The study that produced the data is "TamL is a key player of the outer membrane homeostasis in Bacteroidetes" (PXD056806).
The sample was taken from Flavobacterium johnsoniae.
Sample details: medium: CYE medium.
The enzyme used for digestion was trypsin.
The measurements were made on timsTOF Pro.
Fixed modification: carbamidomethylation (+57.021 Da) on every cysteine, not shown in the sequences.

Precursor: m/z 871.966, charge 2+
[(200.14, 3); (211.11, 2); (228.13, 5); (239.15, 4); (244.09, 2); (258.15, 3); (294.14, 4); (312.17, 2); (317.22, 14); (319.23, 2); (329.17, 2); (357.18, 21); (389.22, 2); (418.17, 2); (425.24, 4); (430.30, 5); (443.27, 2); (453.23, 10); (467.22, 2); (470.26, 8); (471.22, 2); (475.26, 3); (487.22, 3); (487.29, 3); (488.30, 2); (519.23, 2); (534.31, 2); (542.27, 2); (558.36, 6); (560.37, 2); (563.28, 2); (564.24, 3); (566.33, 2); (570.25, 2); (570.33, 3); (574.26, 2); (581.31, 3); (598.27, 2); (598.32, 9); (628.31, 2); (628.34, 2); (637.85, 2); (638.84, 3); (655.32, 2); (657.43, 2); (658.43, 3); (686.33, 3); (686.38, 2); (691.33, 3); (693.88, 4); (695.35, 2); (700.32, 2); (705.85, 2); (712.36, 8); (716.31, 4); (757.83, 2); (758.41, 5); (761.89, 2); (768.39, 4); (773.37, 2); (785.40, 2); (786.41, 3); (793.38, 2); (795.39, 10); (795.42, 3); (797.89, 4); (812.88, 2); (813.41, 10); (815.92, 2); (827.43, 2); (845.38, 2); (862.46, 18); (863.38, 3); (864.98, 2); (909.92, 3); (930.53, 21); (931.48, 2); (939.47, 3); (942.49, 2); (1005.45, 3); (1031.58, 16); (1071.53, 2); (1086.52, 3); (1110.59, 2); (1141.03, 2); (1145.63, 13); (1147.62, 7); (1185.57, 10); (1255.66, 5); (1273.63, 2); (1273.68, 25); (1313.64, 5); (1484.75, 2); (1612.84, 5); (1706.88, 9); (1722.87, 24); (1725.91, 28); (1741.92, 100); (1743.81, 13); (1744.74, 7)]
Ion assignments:
317.22 → y3
430.30 → y4
558.36 → y5
657.43 → y6
930.53 → y9
1031.58 → y10
1145.63 → y11
1273.68 → y12
693.88 → y13^2
758.41 → y14^2
228.13 → b2
357.18 → b3
470.26 → b4
598.32 → b5
712.36 → b6
813.41 → b7
1086.52 → b10
1185.57 → b11
1313.64 → b12
1255.66 → y12-H2O
628.34 → y12-H2O^2
1612.84 → y15-NH3
211.11 → b2-NH3
453.23 → b4-NH3
695.35 → b6-NH3
795.39 → b7-H2O
939.47 → b9-H2O
200.14 → a2
570.33 → a5
Proposed peptides:
  INELQNTGSEVQIIGK, probability 0.99
Theoretical neutral mass: 1741.9210 Da; Intensity explained: 39%; Order not shown by the fragments: I1-N2, G8-E10, I14-K16